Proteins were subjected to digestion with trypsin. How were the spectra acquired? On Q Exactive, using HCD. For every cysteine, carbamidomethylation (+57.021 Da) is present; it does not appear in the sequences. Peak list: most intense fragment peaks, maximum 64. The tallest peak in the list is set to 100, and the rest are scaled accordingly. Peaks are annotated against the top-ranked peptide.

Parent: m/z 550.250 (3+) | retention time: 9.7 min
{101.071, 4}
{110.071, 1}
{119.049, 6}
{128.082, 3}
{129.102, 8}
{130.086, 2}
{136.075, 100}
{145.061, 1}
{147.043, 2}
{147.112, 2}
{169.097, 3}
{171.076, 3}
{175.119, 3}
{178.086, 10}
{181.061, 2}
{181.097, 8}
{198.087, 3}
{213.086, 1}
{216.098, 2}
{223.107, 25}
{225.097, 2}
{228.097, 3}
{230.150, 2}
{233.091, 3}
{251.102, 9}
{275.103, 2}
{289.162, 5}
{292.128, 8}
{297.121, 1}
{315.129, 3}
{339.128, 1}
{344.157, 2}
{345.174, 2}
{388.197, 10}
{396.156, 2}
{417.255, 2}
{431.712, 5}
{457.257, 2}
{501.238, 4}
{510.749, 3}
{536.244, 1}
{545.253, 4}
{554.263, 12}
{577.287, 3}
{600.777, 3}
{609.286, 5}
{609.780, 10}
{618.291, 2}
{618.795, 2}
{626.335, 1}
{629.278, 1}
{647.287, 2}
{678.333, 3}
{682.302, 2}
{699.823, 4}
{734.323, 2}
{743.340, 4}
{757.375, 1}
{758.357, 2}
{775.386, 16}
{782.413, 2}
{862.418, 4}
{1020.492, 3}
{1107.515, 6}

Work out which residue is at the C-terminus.
Lysine, symbol K.

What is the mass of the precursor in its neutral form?
1647.728 Da, found by subtracting 1.00728 from the m/z and multiplying the difference by 3.

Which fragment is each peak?
- immonium Y, 136.075
- a2, 223.107
- y6, 775.386
- y10²⁺, 554.263
- y6²⁺, 388.197
- y11-NH3²⁺, 609.780
- b2, 251.102
- y1-H2O, 129.102
- internal YQ, 292.128
- y10, 1107.515
- y7²⁺, 431.712
- y11-H2O²⁺, 609.286
- y7, 862.418
- y13²⁺, 743.340
- y12²⁺, 699.823
- immonium Q, 101.071
- y10-H2O²⁺, 545.253
- y9²⁺, 510.749
- y4, 577.287
- y5, 678.333
- internal QS-H2O, 198.087
- b2-H2O, 233.091
- y9, 1020.492
- y1, 147.112
- y11²⁺ 13C, 618.795
- b3-H2O, 396.156
- y11²⁺, 618.291
- y6-NH3, 758.357
- y3, 417.255
- internal QS, 216.098
- y1-NH3, 130.086
- internal PTCNR, 629.278
- y6-H2O, 757.375
- internal SG, 145.061

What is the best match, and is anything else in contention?
YSYQSGTSPTCNRK (near certain)